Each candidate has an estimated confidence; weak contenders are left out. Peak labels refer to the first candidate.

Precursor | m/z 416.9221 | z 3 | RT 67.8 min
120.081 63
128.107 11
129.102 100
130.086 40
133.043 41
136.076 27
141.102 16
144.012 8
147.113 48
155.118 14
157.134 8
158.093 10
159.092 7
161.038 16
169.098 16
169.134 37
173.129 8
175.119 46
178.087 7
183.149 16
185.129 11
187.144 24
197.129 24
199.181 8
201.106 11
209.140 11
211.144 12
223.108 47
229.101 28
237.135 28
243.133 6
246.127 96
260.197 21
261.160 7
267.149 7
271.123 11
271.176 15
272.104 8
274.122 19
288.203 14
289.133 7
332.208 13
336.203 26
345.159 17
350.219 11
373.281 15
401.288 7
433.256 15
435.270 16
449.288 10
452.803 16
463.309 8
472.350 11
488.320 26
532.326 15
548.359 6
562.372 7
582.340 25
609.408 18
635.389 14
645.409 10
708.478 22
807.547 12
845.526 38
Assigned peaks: 129.102 [y1-H2O+] | 130.086 [y1-NH3+] | 133.043 [a1+] | 147.113 [y1+] | 187.144 [y3++] | 246.127 [a2+] | 260.197 [y2+] | 274.122 [b2+] | 336.203 [VVH internal] | 345.159 [b3+] | 350.219 [HVL internal] | 373.281 [y3+] | 433.256 [PVVH internal] | 435.270 [VVHV internal] | 449.288 [VHVL internal] | 452.803 [y8++] | 472.350 [y4+] | 488.320 [y9++] | 532.326 [PVVHV internal] | 609.408 [y5+] | 645.409 [PVVHVL internal] | 708.478 [y6+] | 807.547 [y7+]
Best candidate: C[Carbamidomethyl]LAPVVHVLLK
Posterior probability: 99%
Modifications: carbamidomethylation on C1
Theoretical neutral mass: 1247.7424 Da
Error: +1.7 ppm
Matched intensity: 48%
Bonds covered: 9 of 10
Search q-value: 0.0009
Taxon: Treponema denticola
Order not fixed by the main ion series: C1-L2

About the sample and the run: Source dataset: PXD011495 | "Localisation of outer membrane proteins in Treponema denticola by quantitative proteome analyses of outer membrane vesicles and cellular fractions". Organism(s): Treponema denticola ATCC 35405. Experimental condition: strain: ATCC 35405. The proteins were cleaved with trypsin. Data were collected with HCD fragmentation on Q Exactive.